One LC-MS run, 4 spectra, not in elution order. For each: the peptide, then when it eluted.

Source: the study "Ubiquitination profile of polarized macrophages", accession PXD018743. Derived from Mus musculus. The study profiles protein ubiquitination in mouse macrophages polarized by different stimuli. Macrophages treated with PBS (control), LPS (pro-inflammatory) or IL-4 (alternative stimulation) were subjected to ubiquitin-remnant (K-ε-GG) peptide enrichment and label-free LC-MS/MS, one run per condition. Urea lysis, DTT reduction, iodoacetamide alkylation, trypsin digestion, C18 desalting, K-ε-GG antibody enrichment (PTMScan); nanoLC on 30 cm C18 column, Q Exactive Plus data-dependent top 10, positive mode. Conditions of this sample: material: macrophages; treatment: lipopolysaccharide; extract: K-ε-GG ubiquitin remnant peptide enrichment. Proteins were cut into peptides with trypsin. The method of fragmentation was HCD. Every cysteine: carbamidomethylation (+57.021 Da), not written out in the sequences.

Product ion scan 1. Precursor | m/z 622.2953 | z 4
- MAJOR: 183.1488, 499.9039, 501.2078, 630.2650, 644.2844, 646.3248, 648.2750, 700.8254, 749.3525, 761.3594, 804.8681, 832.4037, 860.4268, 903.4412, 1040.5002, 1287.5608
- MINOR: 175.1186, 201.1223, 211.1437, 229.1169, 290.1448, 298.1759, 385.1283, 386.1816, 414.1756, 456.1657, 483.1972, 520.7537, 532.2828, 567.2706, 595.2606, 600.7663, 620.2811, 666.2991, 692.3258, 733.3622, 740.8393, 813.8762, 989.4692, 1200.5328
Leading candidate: (ac)-AYHSFLVEPISCHAWNK(gg)DR
Confidence in the match: 99%
Peaks accounted for:
749.3525 → y11++
761.3594 → b6
648.2750 → b5
644.2844 → y9++
630.2650 → b5-H2O
832.4037 → y5
903.4412 → y6
804.8681 → y12-H2O++
860.4268 → b7
501.2078 → b4
700.8254 → y10++
499.9039 → y11+++
183.1488 → internal PI-CO
646.3248 → y4
1287.5608 → y9
1040.5002 → y7
414.1756 → b3
520.7537 → y7++
483.1972 → b4-H2O
175.1186 → y1
600.7663 → y8++
733.3622 → a6
989.4692 → b8
211.1437 → internal PI
740.8393 → y11-NH3++
532.2828 → y3
666.2991 → internal PISCHA
595.2606 → internal PISCH
620.2811 → a5
290.1448 → y2
1200.5328 → y8
229.1169 → internal VE
201.1223 → internal IS
813.8762 → y12++
456.1657 → internal SCHA
385.1283 → internal SCH
298.1759 → internal PIS
386.1816 → a3
RT (min): 61.6

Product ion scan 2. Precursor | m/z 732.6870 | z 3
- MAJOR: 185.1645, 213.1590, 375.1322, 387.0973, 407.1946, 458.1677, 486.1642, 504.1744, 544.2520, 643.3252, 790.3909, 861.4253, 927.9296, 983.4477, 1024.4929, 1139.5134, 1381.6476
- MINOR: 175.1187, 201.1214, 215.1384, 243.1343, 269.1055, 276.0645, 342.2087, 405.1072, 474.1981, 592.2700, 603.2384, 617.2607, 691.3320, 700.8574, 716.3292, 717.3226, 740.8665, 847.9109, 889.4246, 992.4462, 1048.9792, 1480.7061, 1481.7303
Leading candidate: VIECDVVK(gg)DYAFVHMEK
Confidence in the match: 99%
Peaks accounted for:
185.1645 → a2
544.2520 → y4
213.1590 → b2
1381.6476 → y10
790.3909 → y6
861.4253 → y7
1139.5134 → y9
387.0973 → internal ECD-H2O
407.1946 → y3
1024.4929 → y8
375.1322 → internal CDV
504.1744 → internal ECDV
983.4477 → y15-H2O++
927.9296 → y14++
643.3252 → y5
691.3320 → y10++
617.2607 → b5
405.1072 → internal ECD
1480.7061 → y11
992.4462 → y15++
215.1384 → internal IE-CO
716.3292 → b6
740.8665 → y11++
847.9109 → y13++
592.2700 → internal K(gg)DYA
342.2087 → b3
1048.9792 → y16++
474.1981 → internal CDVV
276.0645 → internal CD
243.1343 → internal IE
269.1055 → internal HM
RT (min): 58.5

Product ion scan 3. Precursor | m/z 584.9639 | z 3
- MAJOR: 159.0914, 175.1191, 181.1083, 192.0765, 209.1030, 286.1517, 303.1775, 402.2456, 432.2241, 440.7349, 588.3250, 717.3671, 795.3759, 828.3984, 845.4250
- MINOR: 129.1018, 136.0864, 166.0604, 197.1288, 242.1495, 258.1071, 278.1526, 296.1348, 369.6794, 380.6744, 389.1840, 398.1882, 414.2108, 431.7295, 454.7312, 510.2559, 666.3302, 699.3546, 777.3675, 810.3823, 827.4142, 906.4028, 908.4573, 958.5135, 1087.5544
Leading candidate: AHSK(gg)QELQEWVQR
Confidence in the match: 99%
Peaks accounted for:
717.3671 → y5
588.3250 → y4
845.4250 → y6
209.1030 → b2
402.2456 → y3
828.3984 → y6-NH3
303.1775 → y2
175.1191 → y1
795.3759 → b6
286.1517 → y2-NH3
159.0914 → imm W
181.1083 → a2
454.7312 → b7++
398.1882 → b6++
414.2108 → y6-H2O++
958.5135 → y7
908.4573 → b7
666.3302 → b5
827.4142 → y6-H2O
699.3546 → y5-H2O
296.1348 → b3
258.1071 → internal QE
242.1495 → internal LQ
1087.5544 → y8
389.1840 → b6-H2O++
777.3675 → b6-H2O
RT (min): 41.0

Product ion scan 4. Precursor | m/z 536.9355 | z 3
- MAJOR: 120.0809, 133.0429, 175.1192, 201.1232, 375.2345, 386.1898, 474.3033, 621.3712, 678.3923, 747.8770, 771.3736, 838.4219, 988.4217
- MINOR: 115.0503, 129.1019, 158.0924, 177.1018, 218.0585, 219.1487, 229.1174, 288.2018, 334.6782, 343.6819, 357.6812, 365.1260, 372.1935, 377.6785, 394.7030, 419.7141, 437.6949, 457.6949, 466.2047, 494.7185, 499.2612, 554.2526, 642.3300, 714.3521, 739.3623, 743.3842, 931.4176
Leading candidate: K(gg)RENECGFVSLR
Confidence in the match: 99%
Peaks accounted for:
678.3923 → y6
474.3033 → y4
375.2345 → y3
120.0809 → imm F
621.3712 → y5
771.3736 → b5
838.4219 → y7
133.0429 → imm C(cam)
386.1898 → b5++
175.1192 → y1
201.1232 → internal SL
988.4217 → b7
642.3300 → b4
377.6785 → b5-NH3++
288.2018 → y2
494.7185 → b7++
365.1260 → internal CGF
419.7141 → y7++
466.2047 → b6++
457.6949 → b6-NH3++
158.0924 → y1-NH3
218.0585 → internal CG
RT (min): 36.3